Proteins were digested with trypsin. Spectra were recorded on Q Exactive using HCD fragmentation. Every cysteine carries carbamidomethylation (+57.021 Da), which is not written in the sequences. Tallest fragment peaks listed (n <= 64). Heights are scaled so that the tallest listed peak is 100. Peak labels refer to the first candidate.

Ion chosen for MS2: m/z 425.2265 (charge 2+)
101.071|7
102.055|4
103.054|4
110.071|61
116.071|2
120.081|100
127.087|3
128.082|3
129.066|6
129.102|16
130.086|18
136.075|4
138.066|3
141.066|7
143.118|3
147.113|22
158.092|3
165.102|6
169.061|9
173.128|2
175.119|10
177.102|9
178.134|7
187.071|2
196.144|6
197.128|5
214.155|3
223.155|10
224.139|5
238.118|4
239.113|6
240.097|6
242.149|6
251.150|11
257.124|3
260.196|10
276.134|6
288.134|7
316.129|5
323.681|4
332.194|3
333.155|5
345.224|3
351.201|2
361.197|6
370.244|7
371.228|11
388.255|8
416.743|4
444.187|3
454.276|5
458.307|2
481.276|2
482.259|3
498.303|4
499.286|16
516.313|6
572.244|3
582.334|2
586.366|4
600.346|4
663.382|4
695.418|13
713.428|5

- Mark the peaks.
  147.113 [y1] | 260.196 [y2] | 388.255 [y3] | 516.313 [y4] | 663.382 [y5] | 332.194 [y5++] | 187.071 [b2] | 129.102 [y1-H2O] | 130.086 [y1-NH3] | 370.244 [y3-H2O] | 371.228 [y3-NH3] | 498.303 [y4-H2O] | 499.286 [y4-NH3] | 323.681 [y5-NH3++] | 169.061 [b2-H2O] | 316.129 [b3-H2O] | 444.187 [b4-H2O] | 572.244 [b5-H2O] | 102.055 [a1] | 214.155 [int. QL-CO] | 242.149 [int. QL] | 257.124 [int. QQ] | 276.134 [int. FQ] | 333.155 [int. GFQ] | 101.071 [imm Q] | 120.081 [imm F]

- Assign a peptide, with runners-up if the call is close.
  EGFQQLK - 0.98

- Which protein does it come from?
  Aminopeptidase (bma-pam-1, A0A0H5S2I9), residues 743 to 749.

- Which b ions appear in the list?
  b2.

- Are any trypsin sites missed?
  Count: 0.

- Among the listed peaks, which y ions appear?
  y1, y2, y3, y4 and y5.